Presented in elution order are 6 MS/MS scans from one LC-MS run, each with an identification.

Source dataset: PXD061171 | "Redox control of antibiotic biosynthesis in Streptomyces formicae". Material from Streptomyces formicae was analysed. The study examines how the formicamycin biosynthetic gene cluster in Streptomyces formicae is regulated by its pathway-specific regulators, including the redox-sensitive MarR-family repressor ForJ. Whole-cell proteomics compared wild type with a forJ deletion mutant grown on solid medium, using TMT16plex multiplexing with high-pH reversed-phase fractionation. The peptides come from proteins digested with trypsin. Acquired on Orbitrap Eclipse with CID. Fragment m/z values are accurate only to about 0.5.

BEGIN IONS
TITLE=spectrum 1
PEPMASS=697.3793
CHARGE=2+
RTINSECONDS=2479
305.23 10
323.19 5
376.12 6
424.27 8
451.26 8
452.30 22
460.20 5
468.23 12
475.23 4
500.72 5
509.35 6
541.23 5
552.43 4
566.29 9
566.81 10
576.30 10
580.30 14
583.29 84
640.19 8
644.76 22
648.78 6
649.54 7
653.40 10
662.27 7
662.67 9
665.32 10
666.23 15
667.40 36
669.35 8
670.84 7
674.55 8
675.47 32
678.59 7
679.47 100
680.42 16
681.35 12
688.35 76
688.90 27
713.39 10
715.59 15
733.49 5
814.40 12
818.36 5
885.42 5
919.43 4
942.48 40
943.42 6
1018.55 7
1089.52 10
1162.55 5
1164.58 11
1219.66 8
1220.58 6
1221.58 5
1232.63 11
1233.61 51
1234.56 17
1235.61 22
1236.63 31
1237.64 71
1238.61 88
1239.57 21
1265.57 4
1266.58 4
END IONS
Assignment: [+304.2071]-FGATHTVNSR
Confidence: firm, 99%
Calculated monoisotopic mass: 1392.7435 Da
Bond coverage: 9 of 9
Species: Streptomyces formicae
Marked peaks:
y3+ 376.12
y4+ 475.23
y5+ 576.30
y6+ 713.39
y7+ 814.40
y8+ 885.42
y9+ 942.48
b1+ 452.30
b2+ 509.35
b3+ 580.30
b4+ 681.35
b5+ 818.36
b6+ 919.43
b6++ 460.20
b7+ 1018.55
b8++ 566.81
b9+ 1219.66
a1+ 424.27
a3+ 552.43
a4+ 653.40
p-H2O++ 688.35
y9+ isotope 943.42
b9+ isotope 1220.58

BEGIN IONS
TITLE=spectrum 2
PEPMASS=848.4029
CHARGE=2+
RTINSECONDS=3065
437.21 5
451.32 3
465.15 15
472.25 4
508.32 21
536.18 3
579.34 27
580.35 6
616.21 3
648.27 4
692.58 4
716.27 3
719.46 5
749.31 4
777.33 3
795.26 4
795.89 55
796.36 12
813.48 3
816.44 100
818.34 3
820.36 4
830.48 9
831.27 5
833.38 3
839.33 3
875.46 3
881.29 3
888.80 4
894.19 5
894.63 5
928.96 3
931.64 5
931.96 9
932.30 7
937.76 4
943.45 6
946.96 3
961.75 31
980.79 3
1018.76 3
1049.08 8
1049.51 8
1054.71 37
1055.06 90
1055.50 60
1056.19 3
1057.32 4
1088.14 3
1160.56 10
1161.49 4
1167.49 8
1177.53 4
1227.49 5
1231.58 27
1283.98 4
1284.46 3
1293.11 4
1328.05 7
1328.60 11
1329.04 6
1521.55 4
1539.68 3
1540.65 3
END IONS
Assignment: [+304.2071]-C[+57.0215]PPELSGDVM[+15.9949]DR
Confidence: good, 90%
Calculated monoisotopic mass: 1694.7928 Da
Bond coverage: 4 of 11
Species: Streptomyces formicae
Marked peaks:
y4+ 536.18
y7+ 795.26
y11+ 1231.58
b1+ 465.15
b8+ 1160.56
b11+ 1521.55
y7-H2O+ 777.33
b8+ isotope 1161.49

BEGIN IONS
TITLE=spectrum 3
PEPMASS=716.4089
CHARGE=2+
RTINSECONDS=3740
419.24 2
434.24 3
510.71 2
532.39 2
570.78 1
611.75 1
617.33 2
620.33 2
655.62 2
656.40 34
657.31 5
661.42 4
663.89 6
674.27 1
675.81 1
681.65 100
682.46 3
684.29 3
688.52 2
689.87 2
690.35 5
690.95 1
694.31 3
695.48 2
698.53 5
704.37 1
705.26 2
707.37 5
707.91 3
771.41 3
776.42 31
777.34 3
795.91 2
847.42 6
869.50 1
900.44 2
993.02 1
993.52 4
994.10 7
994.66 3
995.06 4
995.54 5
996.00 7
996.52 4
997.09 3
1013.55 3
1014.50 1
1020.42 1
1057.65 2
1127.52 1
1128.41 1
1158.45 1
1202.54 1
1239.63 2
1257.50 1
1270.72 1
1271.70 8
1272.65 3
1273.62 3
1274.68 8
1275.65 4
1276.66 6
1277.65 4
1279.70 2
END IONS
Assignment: [+304.2071]-NIEDAPLTVR
Confidence: firm, 99%
Calculated monoisotopic mass: 1430.8054 Da
Bond coverage: 5 of 9
Species: Streptomyces formicae
Marked peaks:
y6+ 656.40
y7+ 771.41
y9+ 1013.55
b1+ 419.24
b2+ 532.39
b3+ 661.42
b4+ 776.42
b5+ 847.42
y9-H2O+ 995.54
p-H2O++ 707.37
y6+ isotope 657.31
b4+ isotope 777.34
y9+ isotope 1014.50

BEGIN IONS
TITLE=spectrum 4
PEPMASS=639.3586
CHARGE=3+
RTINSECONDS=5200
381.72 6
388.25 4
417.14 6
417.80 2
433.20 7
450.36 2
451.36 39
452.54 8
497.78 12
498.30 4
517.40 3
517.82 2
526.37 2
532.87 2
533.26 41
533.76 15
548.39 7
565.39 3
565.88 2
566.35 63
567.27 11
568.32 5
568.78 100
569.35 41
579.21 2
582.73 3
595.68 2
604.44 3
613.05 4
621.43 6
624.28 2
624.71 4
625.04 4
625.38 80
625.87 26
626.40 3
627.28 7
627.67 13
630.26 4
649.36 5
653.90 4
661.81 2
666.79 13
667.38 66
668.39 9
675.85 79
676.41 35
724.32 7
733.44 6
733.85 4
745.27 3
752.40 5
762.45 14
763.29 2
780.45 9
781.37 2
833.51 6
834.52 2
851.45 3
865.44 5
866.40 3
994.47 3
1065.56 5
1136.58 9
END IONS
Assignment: [+304.2071]-GFDAGIEAALTDK[+304.2071]
Confidence: firm, 99%
Calculated monoisotopic mass: 1915.0548 Da
Bond coverage: 9 of 12
Species: Streptomyces formicae
Marked peaks:
y1+ 451.36
y2+ 566.35
y3+ 667.38
y4+ 780.45
y5+ 851.45
b3+ 624.28
b5+ 752.40
b6+ 865.44
b7+ 994.47
b7++ 497.78
b8+ 1065.56
b8++ 533.26
b9+ 1136.58
b9++ 568.78
b10++ 625.38
b11++ 675.85
b12++ 733.44
y2-H2O+ 548.39
y3-H2O+ 649.36
y4-H2O+ 762.45
y5-H2O+ 833.51
b11-H2O++ 666.79
y1+ isotope 452.54
y2+ isotope 567.27
y3+ isotope 668.39
y4-H2O+ isotope 763.29
y4+ isotope 781.37
y5-H2O+ isotope 834.52
b6+ isotope 866.40

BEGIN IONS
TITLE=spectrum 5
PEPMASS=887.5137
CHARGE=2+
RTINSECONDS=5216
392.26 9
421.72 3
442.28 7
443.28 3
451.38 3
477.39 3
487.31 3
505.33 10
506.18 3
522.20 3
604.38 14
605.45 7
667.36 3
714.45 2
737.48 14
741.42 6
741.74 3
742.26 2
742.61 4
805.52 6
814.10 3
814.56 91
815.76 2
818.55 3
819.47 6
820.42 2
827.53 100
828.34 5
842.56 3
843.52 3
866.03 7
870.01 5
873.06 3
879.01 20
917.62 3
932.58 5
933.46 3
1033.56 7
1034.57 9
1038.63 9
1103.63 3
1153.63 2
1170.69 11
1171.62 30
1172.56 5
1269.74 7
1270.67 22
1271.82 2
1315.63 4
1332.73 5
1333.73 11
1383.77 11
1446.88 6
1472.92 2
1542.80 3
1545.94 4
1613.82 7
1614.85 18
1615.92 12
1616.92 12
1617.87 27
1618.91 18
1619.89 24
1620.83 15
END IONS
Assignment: [+304.2071]-SIVHTLFTEIGPR
Confidence: good, 90%
Calculated monoisotopic mass: 1773.0110 Da
Bond coverage: 7 of 12
Species: Streptomyces formicae
Marked peaks:
y4+ 442.28
y7+ 819.47
y8+ 932.58
y9+ 1033.56
y10+ 1170.69
y11+ 1269.74
b1+ 392.26
b2+ 505.33
b3+ 604.38
b4+ 741.42
b5+ 842.56
b9+ 1332.73
y10-NH3+ 1153.63
b2-H2O+ 487.31
a2+ 477.39
a5+ 814.56
b2+ isotope 506.18
b3+ isotope 605.45
y7+ isotope 820.42
y8+ isotope 933.46

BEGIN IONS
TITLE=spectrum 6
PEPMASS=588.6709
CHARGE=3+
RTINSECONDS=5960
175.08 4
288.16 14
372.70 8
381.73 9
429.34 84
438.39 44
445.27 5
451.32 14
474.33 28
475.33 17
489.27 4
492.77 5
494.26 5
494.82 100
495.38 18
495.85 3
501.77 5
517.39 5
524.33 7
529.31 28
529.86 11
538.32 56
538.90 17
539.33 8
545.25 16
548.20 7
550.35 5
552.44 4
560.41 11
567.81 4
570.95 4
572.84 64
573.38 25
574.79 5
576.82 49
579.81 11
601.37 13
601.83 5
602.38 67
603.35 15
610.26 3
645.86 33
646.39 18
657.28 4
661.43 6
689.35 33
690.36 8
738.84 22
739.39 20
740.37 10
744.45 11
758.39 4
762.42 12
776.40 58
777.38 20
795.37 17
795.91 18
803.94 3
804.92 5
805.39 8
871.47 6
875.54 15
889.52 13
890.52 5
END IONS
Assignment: [+304.2071]-GDALTLLSSGAWLR
Confidence: firm, 99%
Calculated monoisotopic mass: 1762.9902 Da
Bond coverage: 11 of 13
Species: Streptomyces formicae
Marked peaks:
y1+ 175.08
y2+ 288.16
y3+ 474.33
y4+ 545.25
y5+ 602.38
y6+ 689.35
y7+ 776.40
y8+ 889.52
y8++ 445.27
y9++ 501.77
y10++ 552.44
b3+ 548.20
b4+ 661.43
b5+ 762.42
b5++ 381.73
b6+ 875.54
b6++ 438.39
b7++ 494.82
b8++ 538.32
b10++ 610.26
b11++ 645.86
b12++ 738.84
b13++ 795.91
y7-H2O+ 758.39
y8-H2O+ 871.47
b5-H2O+ 744.45
b8-H2O++ 529.31
b9-H2O++ 572.84
b10-H2O++ 601.37
y5+ isotope 603.35
y6+ isotope 690.36
y7+ isotope 777.38
y8+ isotope 890.52